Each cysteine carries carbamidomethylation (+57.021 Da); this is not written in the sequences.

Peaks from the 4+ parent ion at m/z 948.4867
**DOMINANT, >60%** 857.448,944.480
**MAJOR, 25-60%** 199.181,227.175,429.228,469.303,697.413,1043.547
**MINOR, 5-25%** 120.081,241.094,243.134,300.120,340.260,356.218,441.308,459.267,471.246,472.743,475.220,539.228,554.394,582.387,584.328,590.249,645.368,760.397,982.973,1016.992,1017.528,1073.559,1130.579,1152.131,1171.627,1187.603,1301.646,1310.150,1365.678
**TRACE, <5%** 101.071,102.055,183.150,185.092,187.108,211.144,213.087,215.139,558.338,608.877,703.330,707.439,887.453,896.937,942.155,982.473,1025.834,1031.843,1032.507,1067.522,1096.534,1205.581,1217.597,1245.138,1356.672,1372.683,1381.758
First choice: LILELDPTFEPIPTHMNALGSQANGSVSPDSVGGGLR selected as M+1
Est. probability: 0.90
Mods: none | Elemental formula: C165H265N45O55S | Theoretical neutral mass: 3788.9043 Da | Bonds covered: 19 of 36 | Measured neutral mass: 3789.918 Da (M+1 peak) | Order not fixed by the main ion series: P7-E10, P11-I12, P13-L19, G20-Q22, G33-R37
Assignments:
mz,ion
101.071,immonium Q
102.055,immonium E
120.081,immonium F
183.150,internal PI-CO
185.092,internal SP
187.108,internal SV
199.181,a2
211.144,internal PI
213.087,internal DP
215.139,internal LE-CO
227.175,b2
243.134,internal LE
300.120,internal SPD
340.260,b3
356.218,internal ILE
429.228,y9²⁺
441.308,a4
459.267,y5
469.303,b4
471.246,internal LELD
472.743,y10²⁺
475.220,internal PTFE
554.394,a5
558.338,y6
582.387,b5
645.368,y7
697.413,b6
760.397,y8
857.448,y9
944.480,y10
1031.843,y31³⁺
1043.547,y11
1073.559,b19²⁺
1130.579,y12
1171.627,b10
1187.603,y13
1245.138,b23²⁺
1301.646,y14
1310.150,y27²⁺
1365.678,b26-NH3²⁺
1372.683,y15
1381.758,b12

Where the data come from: Organism(s): Homo sapiens. Conditions of this sample: material: cells; strain: 143B.TK- and its rho0 derivative (mixed); method: SILAC labelling, Q Exactive; silac mix: rho0 cells versus parental 143B.TK- cells. The proteins were cleaved with trypsin. Fragmentation used: HCD.